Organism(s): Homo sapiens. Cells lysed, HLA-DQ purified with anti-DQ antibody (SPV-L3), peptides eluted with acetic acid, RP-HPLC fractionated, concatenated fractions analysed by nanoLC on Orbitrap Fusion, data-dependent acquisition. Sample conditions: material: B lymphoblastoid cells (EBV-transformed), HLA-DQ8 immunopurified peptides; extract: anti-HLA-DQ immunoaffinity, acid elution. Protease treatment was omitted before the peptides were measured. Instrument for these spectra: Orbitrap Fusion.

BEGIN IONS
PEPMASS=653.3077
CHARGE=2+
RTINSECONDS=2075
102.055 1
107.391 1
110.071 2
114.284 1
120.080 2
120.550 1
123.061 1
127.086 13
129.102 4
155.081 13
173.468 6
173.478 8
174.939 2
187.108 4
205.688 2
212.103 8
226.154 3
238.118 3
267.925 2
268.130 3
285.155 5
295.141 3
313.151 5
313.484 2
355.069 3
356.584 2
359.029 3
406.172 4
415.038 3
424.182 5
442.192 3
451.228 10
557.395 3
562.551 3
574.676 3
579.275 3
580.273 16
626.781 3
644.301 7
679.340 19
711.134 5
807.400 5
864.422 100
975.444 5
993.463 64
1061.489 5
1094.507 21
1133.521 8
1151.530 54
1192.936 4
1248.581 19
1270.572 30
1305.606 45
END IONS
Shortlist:
#1 GPGTEGQVERFE (0.99)
Modifications: none | Formula: C55H84N16O21 | Intensity explained: 78% | Bond coverage: 9 of 11 | From protein: Interleukin-6 receptor subunit beta (IL6ST, P40189) | Protein positions: 878-889 | Taxon: Homo sapiens | Residues the ladder does not order: R10-E12
Peak identities:
102.055	imm(E)
120.080	imm(F)
127.086	a2
155.081	b2
212.103	b3
285.155	a4
295.141	b4-H2O
313.151	b4
424.182	b5-H2O
442.192	b5
451.228	y3
580.273	y4
644.301	prec-H2O^2+
679.340	y5
807.400	y6
864.422	y7
975.444	y8-H2O
993.463	y8
1094.507	y9
1133.521	y10-H2O
1151.530	y10
1248.581	y11
1305.606	prec